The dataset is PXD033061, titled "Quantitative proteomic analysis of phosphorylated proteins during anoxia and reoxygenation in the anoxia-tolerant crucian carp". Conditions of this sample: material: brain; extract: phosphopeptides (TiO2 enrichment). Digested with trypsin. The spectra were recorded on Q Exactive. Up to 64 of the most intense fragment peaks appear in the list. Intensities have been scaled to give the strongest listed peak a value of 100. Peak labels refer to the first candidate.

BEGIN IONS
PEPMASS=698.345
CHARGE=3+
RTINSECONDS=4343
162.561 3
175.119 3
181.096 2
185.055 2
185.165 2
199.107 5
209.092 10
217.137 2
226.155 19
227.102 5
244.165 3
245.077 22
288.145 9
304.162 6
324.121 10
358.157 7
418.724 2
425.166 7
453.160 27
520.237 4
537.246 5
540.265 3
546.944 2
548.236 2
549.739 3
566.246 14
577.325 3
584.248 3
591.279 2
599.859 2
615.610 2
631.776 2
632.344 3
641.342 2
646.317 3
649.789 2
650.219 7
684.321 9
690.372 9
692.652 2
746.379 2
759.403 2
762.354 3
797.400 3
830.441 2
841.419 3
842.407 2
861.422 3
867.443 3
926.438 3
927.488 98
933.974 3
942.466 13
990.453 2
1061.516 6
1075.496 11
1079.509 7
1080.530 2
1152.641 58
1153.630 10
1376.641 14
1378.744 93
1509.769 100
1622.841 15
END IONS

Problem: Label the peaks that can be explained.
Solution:
175.12 → y1
199.11 → a2
209.09 → b2-H2O
226.16 → int PK
227.10 → b2
245.08 → int DE
304.16 → y2
324.12 → b3-H2O
453.16 → b4-H2O
566.25 → b5-H2O
584.25 → b5
632.34 → y11-H2O++
641.34 → y11++
646.32 → y5
746.38 → y13-H2O++
759.40 → y6
830.44 → y7
867.44 → y15-H2O++
927.49 → y8
933.97 → y16++
1152.64 → y10
1378.74 → y12
1509.77 → y13
1622.84 → y14

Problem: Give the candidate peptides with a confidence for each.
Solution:
* EPDEIMPEPKPALNVEER, probability 0.99